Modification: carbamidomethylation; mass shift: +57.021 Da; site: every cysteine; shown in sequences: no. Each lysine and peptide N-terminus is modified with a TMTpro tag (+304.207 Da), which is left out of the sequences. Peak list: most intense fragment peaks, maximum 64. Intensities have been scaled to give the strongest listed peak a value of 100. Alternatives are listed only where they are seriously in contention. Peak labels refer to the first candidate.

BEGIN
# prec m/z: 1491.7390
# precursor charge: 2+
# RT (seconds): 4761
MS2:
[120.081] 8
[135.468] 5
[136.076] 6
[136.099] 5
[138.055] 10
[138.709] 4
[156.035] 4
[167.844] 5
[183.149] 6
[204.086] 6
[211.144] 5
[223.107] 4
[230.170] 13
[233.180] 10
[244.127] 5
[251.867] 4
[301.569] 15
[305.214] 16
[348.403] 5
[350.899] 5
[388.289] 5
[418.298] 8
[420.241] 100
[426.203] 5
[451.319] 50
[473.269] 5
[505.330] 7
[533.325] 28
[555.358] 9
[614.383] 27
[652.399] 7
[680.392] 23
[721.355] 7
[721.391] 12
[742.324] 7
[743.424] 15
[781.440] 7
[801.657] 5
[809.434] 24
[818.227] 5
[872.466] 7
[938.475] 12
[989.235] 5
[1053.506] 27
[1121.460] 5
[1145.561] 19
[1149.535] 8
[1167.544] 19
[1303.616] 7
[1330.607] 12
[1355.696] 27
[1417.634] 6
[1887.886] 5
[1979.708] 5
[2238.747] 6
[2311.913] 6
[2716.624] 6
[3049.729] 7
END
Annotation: immonium F 120.081, immonium Y 136.076, internal PI-28 183.149, internal PI 211.144, cleaved tag 305.214, b1 420.241, y1 451.319, a2 505.330, b2 533.325, y2 614.383, a3 652.399, b3 680.392, y3 743.424, a4 781.440, b4 809.434, y4 872.466, b5 938.475, b6 1053.506, y7 1145.561, b7-18 1149.535, b7 1167.544, b8 1330.607, y9 1355.696, b9 1417.634
Leading candidate: DIFEEDNYSPIPIGSEEEYK
ID confidence: 99%
Modified residues: only the fixed ones
Elemental formula: C122[13C]14H202N24[15N]4O46
Mass error: -1.5 ppm
Intensity explained: 68%
Backbone bonds with an ion: 15 of 19
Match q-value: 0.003
Protein: Exocyst complex component 6 (Exoc6, O54923)
Species: Rattus norvegicus
Order taken from the database: P10-I11, P12-I13, G14-E16

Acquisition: The analysed material came from Rattus norvegicus. The sample was digested using trypsin. Instrument: Orbitrap Fusion (fragmentation by HCD).